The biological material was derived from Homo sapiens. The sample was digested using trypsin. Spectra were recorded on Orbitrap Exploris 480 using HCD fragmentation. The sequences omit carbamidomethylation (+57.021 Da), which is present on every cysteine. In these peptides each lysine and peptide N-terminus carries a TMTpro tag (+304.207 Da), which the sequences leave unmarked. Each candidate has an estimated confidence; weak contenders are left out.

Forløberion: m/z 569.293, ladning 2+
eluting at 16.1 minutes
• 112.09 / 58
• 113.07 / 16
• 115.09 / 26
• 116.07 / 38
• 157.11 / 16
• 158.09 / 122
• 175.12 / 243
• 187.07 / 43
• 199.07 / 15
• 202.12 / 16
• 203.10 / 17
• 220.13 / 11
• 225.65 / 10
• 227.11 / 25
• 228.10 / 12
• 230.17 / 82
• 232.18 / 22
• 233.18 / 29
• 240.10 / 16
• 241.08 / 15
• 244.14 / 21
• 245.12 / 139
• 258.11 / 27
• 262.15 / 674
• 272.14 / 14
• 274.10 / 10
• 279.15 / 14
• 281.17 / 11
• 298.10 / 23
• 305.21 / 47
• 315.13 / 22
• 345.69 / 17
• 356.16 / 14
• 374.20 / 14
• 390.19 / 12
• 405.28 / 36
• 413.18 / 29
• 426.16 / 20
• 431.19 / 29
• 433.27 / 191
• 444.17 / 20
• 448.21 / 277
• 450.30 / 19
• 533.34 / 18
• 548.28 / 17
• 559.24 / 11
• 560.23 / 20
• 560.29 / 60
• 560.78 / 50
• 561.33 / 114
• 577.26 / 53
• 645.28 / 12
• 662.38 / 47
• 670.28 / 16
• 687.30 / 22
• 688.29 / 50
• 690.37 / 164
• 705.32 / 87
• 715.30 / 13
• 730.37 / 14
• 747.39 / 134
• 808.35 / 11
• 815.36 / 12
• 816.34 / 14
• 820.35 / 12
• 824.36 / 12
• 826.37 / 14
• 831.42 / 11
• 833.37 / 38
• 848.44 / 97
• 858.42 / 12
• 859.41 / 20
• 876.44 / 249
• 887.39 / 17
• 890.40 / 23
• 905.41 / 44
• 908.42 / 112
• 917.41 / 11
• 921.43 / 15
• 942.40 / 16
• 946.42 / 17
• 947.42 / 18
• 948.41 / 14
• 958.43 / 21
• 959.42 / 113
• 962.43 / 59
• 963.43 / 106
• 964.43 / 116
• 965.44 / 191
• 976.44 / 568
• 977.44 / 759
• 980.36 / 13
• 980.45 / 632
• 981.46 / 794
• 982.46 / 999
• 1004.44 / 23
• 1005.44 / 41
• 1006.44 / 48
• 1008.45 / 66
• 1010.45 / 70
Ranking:
1) QQEGESR, 99%
Modifications: only the fixed ones
Elemental formula: C39[13C]7H77N13[15N]2O18
Cleavages seen: 6 of 6
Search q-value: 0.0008
Observed mass: 1136.571 Da
Stretches of unproven order: none
Ions assigned: 112.09 imm R-NH3 | 157.11 y1-H2O | 158.09 y1-NH3 | 175.12 y1 | 244.14 y2-H2O | 245.12 y2-NH3 | 262.15 y2 | 274.10 internal GES | 305.21 intact tag | 315.13 internal QEG | 405.28 a1 | 431.19 y4-NH3 | 433.27 b1 | 444.17 internal QEGE | 448.21 y4 | 533.34 a2 | 559.24 y5-H2O | 560.23 y5-NH3 | 560.29 p-H2O++ | 560.78 p-NH3++ | 561.33 b2 | 577.26 y5 | 662.38 a3 | 687.30 y6-H2O | 688.29 y6-NH3 | 690.37 b3 | 705.32 y6 | 730.37 b4-NH3 | 747.39 b4 | 848.44 a5 | 858.42 b5-H2O | 859.41 b5-NH3 | 876.44 b5